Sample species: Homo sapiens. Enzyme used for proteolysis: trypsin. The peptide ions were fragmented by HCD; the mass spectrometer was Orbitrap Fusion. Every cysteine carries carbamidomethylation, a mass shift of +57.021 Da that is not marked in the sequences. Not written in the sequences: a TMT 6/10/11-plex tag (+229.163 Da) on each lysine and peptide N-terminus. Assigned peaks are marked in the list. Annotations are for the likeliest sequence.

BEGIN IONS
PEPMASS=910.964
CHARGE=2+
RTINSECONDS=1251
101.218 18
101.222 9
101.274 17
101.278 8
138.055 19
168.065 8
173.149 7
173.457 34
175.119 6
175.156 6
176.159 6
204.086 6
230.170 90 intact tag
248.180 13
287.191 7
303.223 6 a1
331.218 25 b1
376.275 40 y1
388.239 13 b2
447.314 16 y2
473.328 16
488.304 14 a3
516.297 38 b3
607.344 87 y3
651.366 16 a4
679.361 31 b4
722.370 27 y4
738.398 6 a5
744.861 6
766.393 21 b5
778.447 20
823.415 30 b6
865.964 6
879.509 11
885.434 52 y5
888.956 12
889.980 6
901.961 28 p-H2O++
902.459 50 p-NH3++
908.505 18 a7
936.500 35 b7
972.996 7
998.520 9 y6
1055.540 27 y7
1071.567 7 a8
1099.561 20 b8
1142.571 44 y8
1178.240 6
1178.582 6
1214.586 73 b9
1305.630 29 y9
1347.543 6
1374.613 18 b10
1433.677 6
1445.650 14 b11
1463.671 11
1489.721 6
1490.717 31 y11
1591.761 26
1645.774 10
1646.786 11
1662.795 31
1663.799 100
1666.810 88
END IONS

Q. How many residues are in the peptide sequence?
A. Number of residues: 12.

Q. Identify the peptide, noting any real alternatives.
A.
- TGQYSGIYDCAK: firm

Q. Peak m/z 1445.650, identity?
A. m/z 1445.650, ion b11, the first 11 residues (TGQYSGIYDCA), charge 1+.